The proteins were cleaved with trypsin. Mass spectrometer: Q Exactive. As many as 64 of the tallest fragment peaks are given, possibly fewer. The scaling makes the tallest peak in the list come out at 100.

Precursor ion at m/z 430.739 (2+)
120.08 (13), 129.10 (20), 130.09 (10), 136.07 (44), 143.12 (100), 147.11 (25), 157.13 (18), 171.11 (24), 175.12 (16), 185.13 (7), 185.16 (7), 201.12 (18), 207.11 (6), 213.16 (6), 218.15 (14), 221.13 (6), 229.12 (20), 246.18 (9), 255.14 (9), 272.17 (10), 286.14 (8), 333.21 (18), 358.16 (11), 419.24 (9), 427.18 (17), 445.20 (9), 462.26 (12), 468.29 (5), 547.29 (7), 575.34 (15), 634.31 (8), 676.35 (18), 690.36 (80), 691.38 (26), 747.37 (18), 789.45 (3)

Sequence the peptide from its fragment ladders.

In neutral form, the 2+ precursor at m/z 430.739 has a mass of 859.463 Da.

y series, C-terminal end first, starting from the mass of water plus a proton (19.018):
y1 147.11: +128.09 = K
y2 246.18: +99.07 = V
y3 333.21: +87.03 = S
y4 462.26: +129.05 = E
y5 575.34: +113.08 = L/I
y6 690.36: +115.02 = D
y7 789.45: +99.09 = V
Subtract the last y ion from the whole peptide (MH+): 71.02 = A

Start at 1.007 (a proton) and follow the b series from the N-terminus:
b2 171.11: +170.10 = a gap that could be A + V, or G + L/I
b3 286.14: +115.03 = D

Match: AVDLESVK, calculated mass 859.465 Da. Telling L from I takes more than these masses.

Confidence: 99%
Fragment ions: 129.10 -> y1-H2O | 130.09 -> y1-NH3 | 143.12 -> a2 | 147.11 -> y1 | 171.11 -> b2 | 201.12 -> internal DL-CO | 229.12 -> internal DL | 246.18 -> y2 | 286.14 -> b3 | 333.21 -> y3 | 358.16 -> internal DLE | 445.20 -> internal DLES | 462.26 -> y4 | 575.34 -> y5 | 690.36 -> y6 | 789.45 -> y7